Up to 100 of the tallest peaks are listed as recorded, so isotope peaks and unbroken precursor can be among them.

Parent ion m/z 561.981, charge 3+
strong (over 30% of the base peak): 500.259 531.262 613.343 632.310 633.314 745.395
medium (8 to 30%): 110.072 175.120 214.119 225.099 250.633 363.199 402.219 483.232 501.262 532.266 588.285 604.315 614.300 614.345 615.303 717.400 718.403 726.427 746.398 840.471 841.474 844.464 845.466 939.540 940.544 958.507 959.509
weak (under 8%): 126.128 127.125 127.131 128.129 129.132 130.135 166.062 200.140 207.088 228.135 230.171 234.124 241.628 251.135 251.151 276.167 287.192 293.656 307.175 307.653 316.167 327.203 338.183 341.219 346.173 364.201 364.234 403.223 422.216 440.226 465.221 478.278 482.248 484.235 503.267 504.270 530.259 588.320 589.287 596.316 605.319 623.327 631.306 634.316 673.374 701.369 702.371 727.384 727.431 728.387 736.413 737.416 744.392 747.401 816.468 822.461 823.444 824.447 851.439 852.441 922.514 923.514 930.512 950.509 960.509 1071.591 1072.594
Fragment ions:
175.12  y1 +R
276.17  y2 +T
363.20  y3 +S
500.26  y4 +H
250.63  y4^2
613.34  y5 +I
307.18  y5^2
726.43  y6 +L
840.47  y7 +N
939.54  y8 +V
287.19  b1 +[TMT6plex]-G
402.22  b2 +N[Deamidated]
531.26  b3 +E
632.31  b4 +T
745.40  b5 +I
844.46  b6 +V
958.51  b7 +N
1071.59  b8 +L
346.17  y3-NH3
482.25  y4-H2O
483.23  y4-NH3
241.63  y4-H2O^2
596.32  y5-NH3
822.46  y7-H2O
823.44  y7-NH3
922.51  y8-NH3
614.30  b4-H2O
727.38  b5-H2O
503.27  a3
604.32  a4
717.40  a5
816.47  a6
930.51  a7
200.14  int. NL-CO
207.09  int. HS-H2O
214.12  int. VN
225.10  int. HS
228.14  int. NL
251.15  int. IH
327.20  int. IVN
338.18  int. IHS
341.22  int. NLI
364.23  int. LIH
478.28  int. NLIH
110.07  imm(H)
230.17  tag ion
126.13  tag reporter
127.13  tag reporter
127.13  tag reporter
128.13  tag reporter
129.13  tag reporter
130.14  tag reporter
251.14  y4^2+i
364.20  y3+i
403.22  b2+i
484.24  y4-NH3+i
501.26  y4+i
504.27  a3+i
532.27  b3+i
605.32  a4+i
614.35  y5+i
615.30  b4-H2O+i
633.31  b4+i
634.32  b4+2i
718.40  a5+i
727.43  y6+i
728.39  b5-H2O+i
746.40  b5+i
747.40  b5+2i
824.45  y7-NH3+i
841.47  y7+i
845.47  b6+i
923.51  y8-NH3+i
940.54  y8+i
959.51  b7+i
960.51  b7+2i
1072.59  b8+i
Peptide candidates:
* [TMT6plex]-GN[Deamidated]ETIVNLIHSTR (near certain, 99%)
PTMs: a TMT 6/10/11-plex tag on the N-terminus and deamidation on N2
Formula: C69[13C]4H123N20[15N]O24
Matched intensity: 92%
Bond coverage: 12 of 12
Order taken from the database: none

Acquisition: This sample is of Mus musculus origin. Experimental condition: strain: C57BL/6J; material: pancreatic islets.